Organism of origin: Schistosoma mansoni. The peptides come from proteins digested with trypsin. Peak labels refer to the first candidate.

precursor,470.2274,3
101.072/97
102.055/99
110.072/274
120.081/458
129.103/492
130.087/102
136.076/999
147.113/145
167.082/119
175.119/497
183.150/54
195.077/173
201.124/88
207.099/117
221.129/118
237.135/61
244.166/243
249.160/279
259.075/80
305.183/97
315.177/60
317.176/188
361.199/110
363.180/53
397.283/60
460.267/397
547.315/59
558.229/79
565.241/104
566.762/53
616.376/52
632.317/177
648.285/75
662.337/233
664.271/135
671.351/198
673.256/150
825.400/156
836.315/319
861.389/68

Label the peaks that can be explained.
{"y1": 175.119, "y2": 361.199, "y3": 460.267, "y5": 632.317, "y7": 861.389, "y9²⁺": 566.762, "a2": 249.160, "imm. Y": 136.076}

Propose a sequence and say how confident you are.
LYDRNDGDVWR
Reliability: confident

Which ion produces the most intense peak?
The ion imm. Y accounts for m/z 136.076: the immonium ion of tyrosine.

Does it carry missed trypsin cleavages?
1, on the C-terminal side of R4.

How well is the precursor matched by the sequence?
From the calculated m/z, 470.2250, an error of +5.1 ppm follows.

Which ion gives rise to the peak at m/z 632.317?
m/z 632.317, ion y5, the last 5 residues (GDVWR), charge 1+.